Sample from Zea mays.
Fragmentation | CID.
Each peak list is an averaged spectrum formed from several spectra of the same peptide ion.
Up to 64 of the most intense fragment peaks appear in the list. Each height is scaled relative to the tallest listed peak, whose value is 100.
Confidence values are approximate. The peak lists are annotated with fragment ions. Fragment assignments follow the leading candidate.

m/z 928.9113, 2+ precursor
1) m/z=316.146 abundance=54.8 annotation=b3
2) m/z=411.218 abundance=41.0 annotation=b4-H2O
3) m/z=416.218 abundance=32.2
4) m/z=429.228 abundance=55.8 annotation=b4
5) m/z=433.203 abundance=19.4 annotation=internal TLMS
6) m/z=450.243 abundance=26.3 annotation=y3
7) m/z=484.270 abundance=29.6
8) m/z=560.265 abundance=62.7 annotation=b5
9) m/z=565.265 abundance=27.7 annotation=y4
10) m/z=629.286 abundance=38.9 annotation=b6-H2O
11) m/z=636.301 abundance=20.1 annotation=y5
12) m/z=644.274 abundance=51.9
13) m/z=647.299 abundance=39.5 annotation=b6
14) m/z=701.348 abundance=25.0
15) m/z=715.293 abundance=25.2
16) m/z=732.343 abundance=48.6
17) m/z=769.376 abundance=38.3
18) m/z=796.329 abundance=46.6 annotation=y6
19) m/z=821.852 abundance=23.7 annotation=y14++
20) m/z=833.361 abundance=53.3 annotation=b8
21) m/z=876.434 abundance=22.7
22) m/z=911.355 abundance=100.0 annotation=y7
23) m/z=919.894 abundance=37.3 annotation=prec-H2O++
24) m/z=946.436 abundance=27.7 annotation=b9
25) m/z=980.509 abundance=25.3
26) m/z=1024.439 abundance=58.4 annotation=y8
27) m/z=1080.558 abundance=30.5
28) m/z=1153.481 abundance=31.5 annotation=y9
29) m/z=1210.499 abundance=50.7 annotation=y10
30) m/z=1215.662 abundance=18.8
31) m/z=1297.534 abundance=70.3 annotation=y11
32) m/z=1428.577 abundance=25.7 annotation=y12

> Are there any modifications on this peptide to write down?
Yes, list carbamidomethylation on C11.

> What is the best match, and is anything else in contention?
{"VDTLMSGEIDC(cam)ADFQR": "99%"}

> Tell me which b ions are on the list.
b3, b4, b5, b6, b8 and b9.

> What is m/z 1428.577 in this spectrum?
What appears at m/z 1428.577 is y12, namely the last 12 residues (MSGEIDCADFQR), charge 1+.

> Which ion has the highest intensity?
The peak at m/z 911.355 is y7: the last 7 residues (DCADFQR), charge 1+.